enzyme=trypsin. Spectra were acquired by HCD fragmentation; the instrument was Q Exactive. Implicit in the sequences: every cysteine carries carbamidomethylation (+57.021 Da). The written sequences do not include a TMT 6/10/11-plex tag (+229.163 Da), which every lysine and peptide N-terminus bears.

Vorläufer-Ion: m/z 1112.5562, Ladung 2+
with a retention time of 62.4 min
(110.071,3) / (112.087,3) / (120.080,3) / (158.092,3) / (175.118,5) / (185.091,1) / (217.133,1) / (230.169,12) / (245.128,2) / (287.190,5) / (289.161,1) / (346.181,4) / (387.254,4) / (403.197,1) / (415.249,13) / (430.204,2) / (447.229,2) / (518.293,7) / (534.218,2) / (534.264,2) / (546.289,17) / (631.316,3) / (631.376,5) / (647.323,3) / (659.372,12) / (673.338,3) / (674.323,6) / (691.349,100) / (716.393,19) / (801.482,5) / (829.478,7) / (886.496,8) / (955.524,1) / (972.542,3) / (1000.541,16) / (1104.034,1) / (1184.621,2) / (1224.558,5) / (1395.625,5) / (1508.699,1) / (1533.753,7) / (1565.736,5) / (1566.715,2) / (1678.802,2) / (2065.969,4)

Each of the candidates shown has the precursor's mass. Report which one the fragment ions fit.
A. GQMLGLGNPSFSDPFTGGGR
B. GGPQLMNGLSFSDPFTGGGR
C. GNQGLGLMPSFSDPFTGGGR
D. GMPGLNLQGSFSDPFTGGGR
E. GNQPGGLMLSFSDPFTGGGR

Result: A, GQMLGLGNPSFSDPFTGGGR. Number of matched b and y ions: 20 for A, 8 for B, 10 for C, 8 for D and 8 for E.

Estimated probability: 99%
Matched peaks: 175.118 y1, 289.161 y3, 346.181 y4, 447.229 y5, 691.349 y7, 1224.558 y12, 1395.625 y14, 1508.699 y15, 1565.736 y16, 1678.802 y17, 287.190 b1, 415.249 b2, 546.289 b3, 659.372 b4, 716.393 b5, 829.478 b6, 886.496 b7, 1000.541 b8, 1184.621 b10, 1533.753 b13, 158.092 y1-NH3, 430.204 y5-NH3, 673.338 y7-H2O, 674.323 y7-NH3, 387.254 a2, 518.293 a3, 631.376 a4, 801.482 a6, 972.542 a8, 1104.034 p-NH3²⁺, 185.091 int(PS), 217.133 int(PF-CO), 245.128 int(PF), 403.197 int(PFTG), 534.218 int(PSFSD), 112.087 immonium R-NH3, 120.080 immonium F, 230.169 cleaved tag